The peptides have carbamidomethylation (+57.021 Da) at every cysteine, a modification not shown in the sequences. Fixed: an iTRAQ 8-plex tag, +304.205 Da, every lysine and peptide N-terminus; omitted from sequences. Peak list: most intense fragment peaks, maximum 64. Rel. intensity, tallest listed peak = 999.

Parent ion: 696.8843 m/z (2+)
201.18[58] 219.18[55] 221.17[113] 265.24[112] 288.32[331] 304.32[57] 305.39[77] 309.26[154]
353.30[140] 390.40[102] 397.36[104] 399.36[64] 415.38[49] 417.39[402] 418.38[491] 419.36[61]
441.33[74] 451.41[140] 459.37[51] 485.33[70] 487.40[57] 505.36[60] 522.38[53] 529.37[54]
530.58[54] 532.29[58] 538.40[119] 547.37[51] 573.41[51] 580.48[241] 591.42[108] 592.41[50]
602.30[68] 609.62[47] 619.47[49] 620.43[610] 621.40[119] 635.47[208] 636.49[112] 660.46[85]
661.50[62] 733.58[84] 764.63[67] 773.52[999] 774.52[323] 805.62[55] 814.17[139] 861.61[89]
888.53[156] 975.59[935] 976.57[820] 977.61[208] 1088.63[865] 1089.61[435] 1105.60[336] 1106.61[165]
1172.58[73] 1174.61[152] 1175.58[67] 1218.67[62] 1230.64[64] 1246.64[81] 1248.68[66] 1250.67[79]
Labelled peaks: y2 = 288.32 | y3 = 417.39 | y4 = 532.29 | y5 = 660.46 | y6 = 773.52 | y7 = 888.53 | y8 = 975.59 | b1 = 418.38 | b2 = 505.36 | b3 = 620.43 | b4 = 733.58 | b5 = 861.61 | b7 = 1105.60 | b8 = 1218.67 | y3-H2O = 399.36 | b2-H2O = 487.40 | b3-H2O = 602.30 | b7-NH3 = 1088.63 | a1 = 390.40 | b1 M+1 = 419.36 | b3 M+1 = 621.40 | y6 M+1 = 774.52 | b7-NH3 M+1 = 1089.61 | b7 M+1 = 1106.61
What it could be:
1. ISDLQDELR (99%)
Theoretical neutral mass: 1391.7563 Da | Matched intensity: 61% | Backbone bonds with an ion: 8 of 8 | Observed mass: 1391.754 Da

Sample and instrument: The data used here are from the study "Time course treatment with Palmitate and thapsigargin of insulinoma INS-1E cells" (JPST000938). Origin (species): Rattus rattus. Conditions of this sample: material: INS-1E insulinoma cells; strain: INS-1E. The peptides come from proteins digested with trypsin. Fragmentation by CID; spectra measured on LTQ Orbitrap Velos. Expect fragment mass errors of up to 0.5 m/z.